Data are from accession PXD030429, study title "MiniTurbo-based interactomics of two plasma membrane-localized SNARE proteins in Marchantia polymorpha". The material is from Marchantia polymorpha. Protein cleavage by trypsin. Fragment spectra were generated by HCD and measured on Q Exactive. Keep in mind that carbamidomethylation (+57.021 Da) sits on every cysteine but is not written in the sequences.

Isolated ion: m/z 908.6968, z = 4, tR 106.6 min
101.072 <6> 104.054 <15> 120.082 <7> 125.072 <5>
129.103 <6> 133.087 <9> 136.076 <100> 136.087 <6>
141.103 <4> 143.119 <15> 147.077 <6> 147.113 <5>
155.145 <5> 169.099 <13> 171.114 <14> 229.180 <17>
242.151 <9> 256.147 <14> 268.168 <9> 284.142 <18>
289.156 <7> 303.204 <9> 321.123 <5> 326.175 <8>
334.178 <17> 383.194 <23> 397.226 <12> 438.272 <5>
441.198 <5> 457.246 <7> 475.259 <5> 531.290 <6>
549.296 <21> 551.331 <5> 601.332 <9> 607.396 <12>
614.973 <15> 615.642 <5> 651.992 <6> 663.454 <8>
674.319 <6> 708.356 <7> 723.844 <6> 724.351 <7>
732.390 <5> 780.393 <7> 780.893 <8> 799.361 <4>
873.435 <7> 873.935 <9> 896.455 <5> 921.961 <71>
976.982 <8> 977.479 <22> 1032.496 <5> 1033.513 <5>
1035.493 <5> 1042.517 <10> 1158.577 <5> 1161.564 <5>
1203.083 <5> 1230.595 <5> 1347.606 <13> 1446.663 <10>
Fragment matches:
136.076 → Y immonium
921.961 → y16++
383.194 → internal PAVD
977.479 → y17-NH3++
284.142 → internal PW
334.178 → b3
614.973 → y16+++
143.119 → a2
104.054 → M immonium
256.147 → internal PW-CO
171.114 → b2
169.099 → internal PA
1347.606 → y12
397.226 → internal PWI
1446.663 → y13
1042.517 → y18++
601.332 → b6
242.151 → internal LQ
873.935 → y15++ isotope
268.168 → internal PAV
303.204 → y3
780.893 → y14++ isotope
976.982 → y17-H2O++
780.393 → y14++
724.351 → y13++ isotope
873.435 → y15++
101.072 → Q immonium
674.319 → y12++
129.103 → y1-H2O
723.844 → y13++
441.198 → internal DPLD
1158.577 → y20++
1032.496 → y9
1161.564 → y10
732.390 → y7
147.113 → y1
1033.513 → y18-H2O++
141.103 → internal PA-CO
Likeliest peptide: GIYPAVDPLDSTSTMLQPWIVGEEHYETAQGVK
Reliability: 90%
Modified residues: none; Formula: C163H247N39O53S; Share of listed intensity explained: 74%; Backbone bonds with an ion: 15 of 32; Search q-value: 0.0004; Organism: Marchantia polymorpha; Precursor neutral mass: 3630.758 Da; Residues the ladder does not order: G1-I2, P4-V6, D7-S13, T14-M15, L16-Q17, G22-E23, H25-Y26, E27-Q30, G31-V32